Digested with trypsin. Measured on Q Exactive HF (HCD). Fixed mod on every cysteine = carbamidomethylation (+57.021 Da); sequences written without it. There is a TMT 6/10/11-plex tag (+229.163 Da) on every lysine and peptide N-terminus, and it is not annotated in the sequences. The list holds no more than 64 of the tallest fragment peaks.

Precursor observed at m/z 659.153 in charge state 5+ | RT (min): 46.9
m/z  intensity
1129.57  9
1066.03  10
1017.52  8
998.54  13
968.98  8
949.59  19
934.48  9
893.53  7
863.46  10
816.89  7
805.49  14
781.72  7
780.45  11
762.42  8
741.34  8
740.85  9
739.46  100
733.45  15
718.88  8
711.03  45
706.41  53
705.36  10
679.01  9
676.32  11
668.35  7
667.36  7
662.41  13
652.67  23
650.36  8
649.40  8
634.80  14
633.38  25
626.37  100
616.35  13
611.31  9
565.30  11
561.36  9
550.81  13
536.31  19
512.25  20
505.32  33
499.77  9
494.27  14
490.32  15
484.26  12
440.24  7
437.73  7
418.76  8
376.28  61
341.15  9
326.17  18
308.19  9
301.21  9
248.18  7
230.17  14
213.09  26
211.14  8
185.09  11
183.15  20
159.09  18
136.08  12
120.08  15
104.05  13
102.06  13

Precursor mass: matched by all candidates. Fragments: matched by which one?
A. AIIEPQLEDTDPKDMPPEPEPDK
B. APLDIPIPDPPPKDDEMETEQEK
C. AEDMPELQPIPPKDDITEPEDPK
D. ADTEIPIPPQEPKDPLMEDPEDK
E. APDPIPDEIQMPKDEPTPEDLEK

Choice B (APLDIPIPDPPPKDDEMETEQEK). Ion types: b and y; matched: 2 for A, 14 for B, 3 for C, 2 for D and 3 for E.

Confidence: very strong, 99%
Marked peaks:
- 102.06: E immonium
- 104.05: M immonium
- 183.15: PL-CO internal
- 185.09: PD-CO internal
- 211.14: PL internal
- 213.09: PD internal
- 230.17: cleaved tag
- 301.21: b1
- 308.19: y3-H2O 2+
- 326.17: PLD internal
- 376.28: y1
- 505.32: y2
- 536.31: PLDIP internal
- 616.35: y3-NH3
- 626.37: b4
- 633.38: y3
- 649.40: PLDIPI internal
- 711.03: y14 3+
- 739.46: b5
- 762.42: y4
- 781.72: y16 3+
- 863.46: y5
- 949.59: b7
- 968.98: y12 2+
- 1017.52: y13 2+
- 1066.03: y14 2+